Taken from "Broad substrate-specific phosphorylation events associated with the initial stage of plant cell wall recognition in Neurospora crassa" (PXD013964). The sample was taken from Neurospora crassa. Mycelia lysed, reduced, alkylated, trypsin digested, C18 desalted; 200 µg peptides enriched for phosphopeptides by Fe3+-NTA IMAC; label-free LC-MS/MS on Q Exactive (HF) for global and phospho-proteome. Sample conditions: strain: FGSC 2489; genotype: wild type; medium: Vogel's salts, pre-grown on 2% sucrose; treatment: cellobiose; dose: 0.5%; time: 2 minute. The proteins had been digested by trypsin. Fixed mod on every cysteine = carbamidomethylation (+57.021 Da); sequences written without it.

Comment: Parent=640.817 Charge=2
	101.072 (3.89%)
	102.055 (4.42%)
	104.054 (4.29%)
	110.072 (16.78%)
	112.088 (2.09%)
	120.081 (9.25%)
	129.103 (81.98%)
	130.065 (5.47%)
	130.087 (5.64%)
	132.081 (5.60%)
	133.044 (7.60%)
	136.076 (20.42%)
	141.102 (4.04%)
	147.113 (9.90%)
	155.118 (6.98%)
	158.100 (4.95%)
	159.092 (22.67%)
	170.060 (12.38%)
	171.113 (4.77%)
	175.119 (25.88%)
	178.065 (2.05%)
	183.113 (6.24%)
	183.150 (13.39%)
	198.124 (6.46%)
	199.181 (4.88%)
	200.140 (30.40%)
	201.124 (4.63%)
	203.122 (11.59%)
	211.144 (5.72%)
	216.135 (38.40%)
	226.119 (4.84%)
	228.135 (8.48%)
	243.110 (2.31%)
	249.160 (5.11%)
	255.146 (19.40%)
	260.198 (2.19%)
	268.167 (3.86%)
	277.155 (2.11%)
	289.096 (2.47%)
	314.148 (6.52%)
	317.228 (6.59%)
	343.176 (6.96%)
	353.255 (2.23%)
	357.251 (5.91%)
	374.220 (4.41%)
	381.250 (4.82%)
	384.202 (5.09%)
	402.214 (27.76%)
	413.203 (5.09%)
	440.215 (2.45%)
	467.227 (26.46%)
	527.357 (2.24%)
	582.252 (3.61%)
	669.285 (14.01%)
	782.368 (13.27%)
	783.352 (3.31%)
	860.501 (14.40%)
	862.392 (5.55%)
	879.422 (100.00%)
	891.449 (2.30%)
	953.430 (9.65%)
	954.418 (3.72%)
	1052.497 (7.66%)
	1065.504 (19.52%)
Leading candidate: SKWPLSDYER, probability 0.99
Mods: none | Chemical formula: C58H85N15O18 | Bond coverage: 7 of 9 | Organism: Neurospora crassa | Order not fixed by the main ion series: S1-K2, Y8-E9
Interpreted peaks: {"y1": 175.119, "y3": 467.227, "y4": 582.252, "y5": 669.285, "y6": 782.368, "y7": 879.422, "y7^2+": 440.215, "y8": 1065.504, "b2": 216.135, "b3": 402.214, "y7-17": 862.392, "b2-18": 198.124, "b3-18": 384.202, "a3": 374.220, "LS-18 internal": 183.113, "PL-28 internal": 183.150, "LS internal": 201.124, "PL internal": 211.144, "PLSD internal": 413.203, "immonium E": 102.055, "immonium R-17": 112.088, "immonium Y": 136.076, "immonium W": 159.092}